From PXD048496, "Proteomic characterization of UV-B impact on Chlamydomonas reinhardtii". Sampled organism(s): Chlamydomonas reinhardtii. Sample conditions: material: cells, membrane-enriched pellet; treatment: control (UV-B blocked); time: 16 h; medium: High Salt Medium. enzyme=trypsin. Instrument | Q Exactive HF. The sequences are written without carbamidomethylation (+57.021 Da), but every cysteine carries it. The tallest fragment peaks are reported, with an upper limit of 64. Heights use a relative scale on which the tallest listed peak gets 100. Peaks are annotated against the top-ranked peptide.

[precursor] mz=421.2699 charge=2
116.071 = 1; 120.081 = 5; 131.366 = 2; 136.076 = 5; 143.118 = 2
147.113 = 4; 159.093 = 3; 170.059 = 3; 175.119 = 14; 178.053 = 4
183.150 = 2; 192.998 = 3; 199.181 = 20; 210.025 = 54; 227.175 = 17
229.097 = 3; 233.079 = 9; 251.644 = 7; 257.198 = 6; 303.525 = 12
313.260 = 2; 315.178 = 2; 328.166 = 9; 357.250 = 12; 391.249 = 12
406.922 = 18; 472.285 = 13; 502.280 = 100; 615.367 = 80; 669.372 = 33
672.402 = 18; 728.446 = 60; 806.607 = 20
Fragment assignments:
502.280 → y4
615.367 → y5
728.446 → y6
199.181 → a2
227.175 → b2
175.119 → y1
328.166 → PMV internal
251.644 → y4++
Top hit: LLLPMVR 0.90
Precursor error: -0.3 ppm; Intensity explained: 55%; Backbone bonds with an ion: 4 of 6; Protein match: GYF domain-containing protein (CHLRE_17g727100v5, A8J6R5); Protein positions: 194-200; Precursor neutral mass: 840.525 Da; Residues whose order the peaks leave open: P4-V6